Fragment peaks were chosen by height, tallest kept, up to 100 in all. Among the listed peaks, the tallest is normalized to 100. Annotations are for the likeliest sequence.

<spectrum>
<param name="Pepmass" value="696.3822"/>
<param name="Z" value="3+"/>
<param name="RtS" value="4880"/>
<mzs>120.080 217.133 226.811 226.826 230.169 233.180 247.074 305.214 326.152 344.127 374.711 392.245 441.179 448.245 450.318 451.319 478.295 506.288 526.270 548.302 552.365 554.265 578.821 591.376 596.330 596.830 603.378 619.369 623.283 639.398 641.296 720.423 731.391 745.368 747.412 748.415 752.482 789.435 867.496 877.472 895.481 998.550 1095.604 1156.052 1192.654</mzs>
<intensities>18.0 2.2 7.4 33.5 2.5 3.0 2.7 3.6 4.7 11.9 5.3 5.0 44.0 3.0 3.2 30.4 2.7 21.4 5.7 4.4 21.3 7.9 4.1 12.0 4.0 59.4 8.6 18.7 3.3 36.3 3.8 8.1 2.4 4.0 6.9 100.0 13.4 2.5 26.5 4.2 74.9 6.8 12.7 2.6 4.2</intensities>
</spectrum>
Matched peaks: 120.08 Imm-F, 247.07 MD internal, 305.21 intact tag, 326.15 PPM internal, 344.13 PMD internal, 392.25 b1, 441.18 PPMD internal, 451.32 y1, 478.30 a2, 506.29 b2, 548.30 y7++, 552.37 y2, 554.27 PPMDL internal, 591.38 a3, 596.83 y8++, 619.37 b3, 639.40 y3, 641.30 PPMDLS internal, 720.42 a4, 731.39 b4-NH3, 748.42 b4, 752.48 y4, 877.47 b5-H2O, 895.48 b5, 998.55 y6, 1095.60 y7, 1192.65 y8
Match: [TMTpro]-SNIEFPPMDLSTK[TMTpro]
Match probability: 99%
Mods: a TMTpro tag on the N-terminus and a TMTpro tag on K13
Formula: C81[13C]14H153N17[15N]4O28S
Monoisotopic mass: 2086.1266 Da
Backbone bonds with an ion: 11 of 12
From protein: Deoxyribodipyrimidine photolyase-class I (phr, Q6ML17)
Residues: 198-210
Species: Bdellovibrio bacteriovorus
Stretches of unproven order: M8-D9

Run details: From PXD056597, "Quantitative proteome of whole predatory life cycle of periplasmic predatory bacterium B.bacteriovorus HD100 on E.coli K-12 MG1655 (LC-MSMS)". Sample species: Bdellovibrio bacteriovorus HD100. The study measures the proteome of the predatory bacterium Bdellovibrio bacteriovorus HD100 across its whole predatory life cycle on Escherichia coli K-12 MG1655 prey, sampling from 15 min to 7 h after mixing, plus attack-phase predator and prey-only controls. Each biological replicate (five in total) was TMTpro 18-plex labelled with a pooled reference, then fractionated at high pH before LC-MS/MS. Experimental condition: strain: HD100 and K-12 MG1655; material: cell pellet; genotype: wild type; medium: Ca/HEPES buffer. Enzymatic digestion was performed using trypsin. The experiment used Orbitrap Fusion Lumos as its mass spectrometer.